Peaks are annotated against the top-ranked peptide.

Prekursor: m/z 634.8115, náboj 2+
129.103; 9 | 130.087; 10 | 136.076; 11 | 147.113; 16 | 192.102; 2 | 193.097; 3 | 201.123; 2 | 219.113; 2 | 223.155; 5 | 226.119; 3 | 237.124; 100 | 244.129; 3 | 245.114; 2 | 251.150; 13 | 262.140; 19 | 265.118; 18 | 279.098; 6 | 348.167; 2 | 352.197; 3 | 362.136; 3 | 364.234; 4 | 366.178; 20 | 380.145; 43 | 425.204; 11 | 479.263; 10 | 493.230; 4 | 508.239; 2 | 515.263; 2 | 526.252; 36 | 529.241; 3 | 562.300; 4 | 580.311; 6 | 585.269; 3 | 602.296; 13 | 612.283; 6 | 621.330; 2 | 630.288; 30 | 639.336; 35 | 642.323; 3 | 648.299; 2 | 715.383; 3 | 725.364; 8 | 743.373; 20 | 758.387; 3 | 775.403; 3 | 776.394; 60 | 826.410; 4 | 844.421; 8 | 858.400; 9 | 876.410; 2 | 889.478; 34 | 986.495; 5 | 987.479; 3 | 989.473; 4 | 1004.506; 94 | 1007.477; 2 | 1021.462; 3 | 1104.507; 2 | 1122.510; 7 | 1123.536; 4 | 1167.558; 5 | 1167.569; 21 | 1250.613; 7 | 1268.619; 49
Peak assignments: 147.11 [y(1) +K] | 262.14 [y(2) +D] | 425.20 [y(3) +Y] | 526.25 [y(4) +T] | 639.34 [y(5) +I] | 776.39 [y(6) +H] | 889.48 [y(7) +L] | 1004.51 [y(8) +D] | 1167.57 [y(9) +Y] | 265.12 [b(2) +TY] | 380.15 [b(3) +D] | 493.23 [b(4) +L] | 630.29 [b(5) +H] | 743.37 [b(6) +I] | 844.42 [b(7) +T] | 1007.48 [b(8) +Y] | 1122.51 [b(9) +D] | 129.10 [y(1)-H2O] | 130.09 [y(1)-NH3] | 244.13 [y(2)-H2O] | 245.11 [y(2)-NH3] | 508.24 [y(4)-H2O] | 621.33 [y(5)-H2O] | 758.39 [y(6)-H2O] | 986.50 [y(8)-H2O] | 987.48 [y(8)-NH3] | 362.14 [b(3)-H2O] | 612.28 [b(5)-H2O] | 725.36 [b(6)-H2O] | 826.41 [b(7)-H2O] | 989.47 [b(8)-H2O] | 1104.51 [b(9)-H2O] | 237.12 [a(2)] | 602.30 [a(5)] | 715.38 [a(6)] | 1268.62 [parent] | 223.16 [LH-CO internal] | 251.15 [LH internal] | 279.10 [YD internal] | 352.20 [HIT internal] | 364.23 [LHI internal] | 366.18 [DLH internal] | 479.26 [DLHI internal] | 515.26 [HITY internal] | 529.24 [YDLH internal] | 136.08 [imm Y]
Top candidate: TYDLHITYDK
Assignment confidence: 99%
Not ruled out: none in contention
Formula: C58H85N13O19; Calculated monoisotopic mass: 1267.6085 Da; Precursor error: -0.0 ppm; Intensity explained: 92%; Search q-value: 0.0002; Neutral mass: 1267.608 Da; Order not fixed by the main ion series: none

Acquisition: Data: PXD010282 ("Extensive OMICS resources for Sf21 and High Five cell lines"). Organisms in this study: Spodoptera frugiperda and Trichoplusia ni. Sample details: strain: High Five; material: cells; extract: tryptic peptides, high pH reversed-phase prefractionated; method: MaxQuant Andromeda peak list, HCD FTMS. The protease here was trypsin. The software merged each recognised isotope cluster into one peak at charge 1.